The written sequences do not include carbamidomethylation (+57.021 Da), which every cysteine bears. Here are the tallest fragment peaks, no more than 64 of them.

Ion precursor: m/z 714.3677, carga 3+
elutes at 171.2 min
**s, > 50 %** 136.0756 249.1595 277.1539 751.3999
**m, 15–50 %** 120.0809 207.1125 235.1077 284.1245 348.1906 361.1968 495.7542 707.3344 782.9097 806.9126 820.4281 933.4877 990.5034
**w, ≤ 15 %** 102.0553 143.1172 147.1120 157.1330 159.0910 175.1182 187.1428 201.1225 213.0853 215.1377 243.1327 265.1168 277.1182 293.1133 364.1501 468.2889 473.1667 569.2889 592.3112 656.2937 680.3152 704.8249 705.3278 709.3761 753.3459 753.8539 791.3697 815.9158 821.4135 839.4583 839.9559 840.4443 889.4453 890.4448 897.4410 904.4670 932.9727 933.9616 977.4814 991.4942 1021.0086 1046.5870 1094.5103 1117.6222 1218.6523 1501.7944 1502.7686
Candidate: LYAYEPADTALLLDN(+0.98)MKKA
Probability correct: 99%
Modified residues: deamidation on N15; Calculated mass: 2140.0762 Da; Explained intensity: 56%; Species: Homo sapiens; Measured neutral mass: 2140.081 Da
Ions assigned: 102.0553 is imm. E; 136.0756 is imm. Y; 201.1225 is y2-NH3; 207.1125 is internal-YA-CO; 235.1077 is internal-YA; 249.1595 is a2; 265.1168 is internal-YE-CO; 277.1539 is b2; 284.1245 is internal-PAD; 293.1133 is internal-YE; 348.1906 is b3; 364.1501 is internal-AYE; 569.2889 is internal-PADTAL; 592.3112 is y5; 707.3344 is y6; 751.3999 is y14++; 806.9126 is y15-H2O++; 815.9158 is y15++; 820.4281 is y7; 897.4410 is y16++; 932.9727 is y17++; 1046.5870 is y9; 1117.6222 is y10; 1218.6523 is y11; 1501.7944 is y14

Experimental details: Organism(s): Homo sapiens. Precursor fragmentation: HCD.